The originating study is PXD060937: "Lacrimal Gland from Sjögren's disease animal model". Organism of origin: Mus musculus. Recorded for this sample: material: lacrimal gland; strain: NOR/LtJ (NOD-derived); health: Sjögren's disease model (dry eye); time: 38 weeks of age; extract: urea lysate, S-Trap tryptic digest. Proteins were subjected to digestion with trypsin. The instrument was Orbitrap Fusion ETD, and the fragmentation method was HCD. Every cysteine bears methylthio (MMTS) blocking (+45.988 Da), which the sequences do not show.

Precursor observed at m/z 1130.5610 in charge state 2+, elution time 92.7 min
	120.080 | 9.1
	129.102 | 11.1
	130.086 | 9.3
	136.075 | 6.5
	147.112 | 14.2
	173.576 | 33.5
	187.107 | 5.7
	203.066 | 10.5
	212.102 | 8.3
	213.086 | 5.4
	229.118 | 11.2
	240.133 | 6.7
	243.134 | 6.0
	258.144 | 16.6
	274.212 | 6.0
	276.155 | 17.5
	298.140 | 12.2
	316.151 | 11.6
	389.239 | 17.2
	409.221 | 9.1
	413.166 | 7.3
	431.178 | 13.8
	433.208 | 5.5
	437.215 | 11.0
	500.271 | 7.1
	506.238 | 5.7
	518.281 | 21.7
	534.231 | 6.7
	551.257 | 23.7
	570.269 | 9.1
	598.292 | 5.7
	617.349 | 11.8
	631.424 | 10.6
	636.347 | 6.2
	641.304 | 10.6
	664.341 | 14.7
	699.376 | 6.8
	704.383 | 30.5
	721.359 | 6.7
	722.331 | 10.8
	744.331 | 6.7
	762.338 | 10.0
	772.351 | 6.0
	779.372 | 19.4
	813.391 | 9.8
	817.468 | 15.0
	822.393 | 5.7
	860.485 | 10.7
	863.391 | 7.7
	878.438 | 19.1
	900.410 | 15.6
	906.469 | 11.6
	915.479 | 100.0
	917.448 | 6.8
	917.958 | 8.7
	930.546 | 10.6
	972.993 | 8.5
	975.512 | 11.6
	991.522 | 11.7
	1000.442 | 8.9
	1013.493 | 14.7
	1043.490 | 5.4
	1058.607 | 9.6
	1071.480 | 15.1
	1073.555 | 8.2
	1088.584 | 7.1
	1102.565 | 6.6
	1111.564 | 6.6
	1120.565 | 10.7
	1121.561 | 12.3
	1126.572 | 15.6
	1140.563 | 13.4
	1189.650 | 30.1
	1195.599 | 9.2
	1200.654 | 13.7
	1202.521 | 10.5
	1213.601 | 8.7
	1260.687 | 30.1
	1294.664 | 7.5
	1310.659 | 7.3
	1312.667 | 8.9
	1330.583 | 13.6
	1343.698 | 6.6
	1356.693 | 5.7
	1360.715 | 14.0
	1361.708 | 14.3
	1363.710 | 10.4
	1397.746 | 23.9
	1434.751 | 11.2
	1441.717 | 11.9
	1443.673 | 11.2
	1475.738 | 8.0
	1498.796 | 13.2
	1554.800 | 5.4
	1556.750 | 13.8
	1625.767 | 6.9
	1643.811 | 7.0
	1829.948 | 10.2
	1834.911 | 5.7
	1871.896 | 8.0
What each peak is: 147.112 y1 +K, 276.155 y2 +E, 389.239 y3 +I, 518.281 y4 +E, 617.349 y5 +V, 704.383 y6 +S, 817.468 y7 +L, 930.546 y8 +L, 1058.607 y9 +Q, 1189.650 y10 +M, 1260.687 y11 +A, 1397.746 y12 +H, 699.376 y12++, 1498.796 y13 +T, 1829.948 y16 +PSF, 915.479 y16++, 972.993 y17++ +D, 203.066 b2 +DS, 316.151 b3 +L, 431.178 b4 +D, 762.338 b7 +PSF, 863.391 b8 +T, 1000.442 b9 +H, 1071.480 b10 +A, 1202.521 b11 +M, 1330.583 b12 +Q, 1443.673 b13 +L, 722.331 b13++, 1556.750 b14 +L, 822.393 b15++ +S, 1871.896 b17 +VE, 129.102 y1-H2O, 130.086 y1-NH3, 258.144 y2-H2O, 500.271 y4-H2O, 906.469 y16-H2O++, 298.140 b3-H2O, 413.166 b4-H2O, 744.331 b7-H2O, 1625.767 b15-H2O, 813.391 b15-H2O++, 1121.561 precursor-H2O++, 187.107 internal SV, 213.086 internal DP, 229.118 internal LD, 243.134 internal EI, 433.208 internal PSFT, 570.269 internal PSFTH, 641.304 internal PSFTHA, 120.080 imm F
Leading candidate: DSLDPSFTHAMQLLSVEIEK
Estimated probability: 0.99
Calculated monoisotopic mass: 2259.1093 Da; Intensity explained: 57%; Bond coverage: 16 of 19; From protein: KH domain-containing, RNA-binding, signal transduction-associated protein 1 (Khdrbs1, Q60749); Position in protein: 112-131; Species: Mus musculus